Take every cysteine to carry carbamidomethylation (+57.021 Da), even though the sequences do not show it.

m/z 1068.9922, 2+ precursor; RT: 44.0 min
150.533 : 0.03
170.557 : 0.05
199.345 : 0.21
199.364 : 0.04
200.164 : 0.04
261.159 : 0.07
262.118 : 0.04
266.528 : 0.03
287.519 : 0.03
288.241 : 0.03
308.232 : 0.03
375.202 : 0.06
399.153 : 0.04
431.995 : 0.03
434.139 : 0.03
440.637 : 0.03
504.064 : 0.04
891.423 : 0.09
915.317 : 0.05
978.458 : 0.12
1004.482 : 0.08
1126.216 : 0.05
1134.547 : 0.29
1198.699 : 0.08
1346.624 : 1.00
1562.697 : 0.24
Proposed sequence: LFNAESEPDGVSSGGSNSLNR [90%]
PTMs: none
Monoisotopic mass: 2135.9720 Da
Precursor mass error: -1.0 ppm
Explained intensity: 69%
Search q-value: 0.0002
Protein: HECT-type E3 ubiquitin transferase (A0A3Q0KSC8)
Protein positions: 3054-3074
Taxon: Schistosoma mansoni
Order not shown by the fragments: L1-F2, A4-E5, S6-E7, P8-D9, G10-V11, S13-R21
Matched peaks: 261.159 b2; 262.118 FN internal; 375.202 b3; 399.153 EPDG internal; 891.423 y9; 978.458 y10; 1134.547 y12; 1346.624 y14; 1562.697 y16

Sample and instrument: Sample source (organism): Schistosoma mansoni. Digested with trypsin. The instrument used was Q Exactive HF.